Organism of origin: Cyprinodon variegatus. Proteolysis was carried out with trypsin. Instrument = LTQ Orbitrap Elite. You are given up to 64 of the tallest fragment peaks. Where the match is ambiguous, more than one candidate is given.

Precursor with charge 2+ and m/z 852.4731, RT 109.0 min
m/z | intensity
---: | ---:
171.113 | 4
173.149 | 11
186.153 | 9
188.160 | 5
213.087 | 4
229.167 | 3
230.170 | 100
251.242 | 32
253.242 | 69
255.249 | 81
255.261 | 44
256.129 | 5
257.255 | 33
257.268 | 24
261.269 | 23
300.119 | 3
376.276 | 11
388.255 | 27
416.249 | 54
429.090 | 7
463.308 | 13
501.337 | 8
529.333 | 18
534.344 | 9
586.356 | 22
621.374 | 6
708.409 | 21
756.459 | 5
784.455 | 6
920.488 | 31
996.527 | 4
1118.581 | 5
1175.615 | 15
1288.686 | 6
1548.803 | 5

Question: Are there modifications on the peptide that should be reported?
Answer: Yes - a TMT 6/10/11-plex tag on the N-terminus, deamidation on N7 and a TMT 6/10/11-plex tag on K12.

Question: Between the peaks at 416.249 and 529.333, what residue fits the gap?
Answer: A residue mass of 113.084, that of leucine or isoleucine (L/I), matches the observed gap of 113.084.

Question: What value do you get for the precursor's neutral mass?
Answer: That works out to 1702.932 Da: (m/z − 1.00728) × 2.

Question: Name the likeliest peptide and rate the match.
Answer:
1. (+229.16)-WLGPTPN(+0.98)SSASK(+229.16) | secure, 98%

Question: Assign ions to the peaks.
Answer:
y1 +K(+229.16) 376.276
y2 +S 463.308
y3 +A 534.344
y4 +S 621.374
y5 +S 708.409
y7 +PN(+0.98) 920.488
y9 +PT 1118.581
y10 +G 1175.615
y11 +L 1288.686
b1 +(+229.16)-W 416.249
b2 +L 529.333
b3 +G 586.356
b5 +PT 784.455
b7 +PN(+0.98) 996.527
a1 388.255
a2 501.337
a5 756.459
internal GPT 256.129
internal PN(+0.98)S 300.119
intact tag 230.170

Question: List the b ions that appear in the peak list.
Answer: b1, b2, b3, b5 and b7.

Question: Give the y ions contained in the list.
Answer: y1, y2, y3, y4, y5, y7, y9, y10 and y11.